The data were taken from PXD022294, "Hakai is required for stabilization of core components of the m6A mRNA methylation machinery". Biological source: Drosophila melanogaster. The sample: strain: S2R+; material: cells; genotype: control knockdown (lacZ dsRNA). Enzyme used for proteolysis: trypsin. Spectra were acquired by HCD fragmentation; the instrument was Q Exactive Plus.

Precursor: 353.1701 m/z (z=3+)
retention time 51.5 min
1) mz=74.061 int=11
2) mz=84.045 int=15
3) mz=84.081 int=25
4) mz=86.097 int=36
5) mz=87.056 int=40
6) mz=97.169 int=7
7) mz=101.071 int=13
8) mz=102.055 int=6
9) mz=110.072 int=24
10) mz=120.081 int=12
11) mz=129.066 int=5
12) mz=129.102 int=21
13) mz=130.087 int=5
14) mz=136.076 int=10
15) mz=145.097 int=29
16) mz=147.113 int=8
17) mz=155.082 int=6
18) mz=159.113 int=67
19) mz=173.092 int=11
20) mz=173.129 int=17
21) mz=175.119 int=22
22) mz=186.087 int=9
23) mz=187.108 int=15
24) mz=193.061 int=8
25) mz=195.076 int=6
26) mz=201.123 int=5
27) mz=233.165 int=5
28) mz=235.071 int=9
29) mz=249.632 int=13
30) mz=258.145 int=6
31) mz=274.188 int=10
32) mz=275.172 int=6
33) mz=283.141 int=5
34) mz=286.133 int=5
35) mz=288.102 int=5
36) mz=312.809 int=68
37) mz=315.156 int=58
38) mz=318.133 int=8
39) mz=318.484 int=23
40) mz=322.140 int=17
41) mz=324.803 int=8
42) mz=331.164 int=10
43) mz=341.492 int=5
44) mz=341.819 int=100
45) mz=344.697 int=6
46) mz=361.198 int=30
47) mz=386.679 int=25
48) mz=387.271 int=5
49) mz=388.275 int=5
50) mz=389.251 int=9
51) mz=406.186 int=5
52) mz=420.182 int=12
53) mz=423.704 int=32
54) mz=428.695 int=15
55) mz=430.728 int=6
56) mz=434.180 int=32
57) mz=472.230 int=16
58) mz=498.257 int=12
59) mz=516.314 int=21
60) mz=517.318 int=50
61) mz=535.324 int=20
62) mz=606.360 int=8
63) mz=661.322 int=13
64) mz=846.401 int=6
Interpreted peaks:
| m/z | ion |
|---|---|
| 84.045 | imm. Q-17 |
| 87.056 | a1 |
| 101.071 | imm. Q |
| 110.072 | imm. H |
| 136.076 | imm. Y |
| 175.119 | y1 |
| 195.076 | b2-17 |
| 249.632 | y3^2 |
| 283.141 | PGQ internal |
| 315.156 | y7^3 |
| 331.164 | y4^2 |
| 361.198 | y2 |
| 386.679 | y5-17^2 |
| 423.704 | y6^2 |
| 472.230 | y7^2 |
| 498.257 | y3 |
| 661.322 | y4 |
| 846.401 | y6 |
Best candidate: NPGQYHWR, probability 99%
Modified residues: none; Formula: C48H64N16O12; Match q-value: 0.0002; From protein: Glutamate synthase [NADH] (Glts, M9NFH8); Organism: Drosophila melanogaster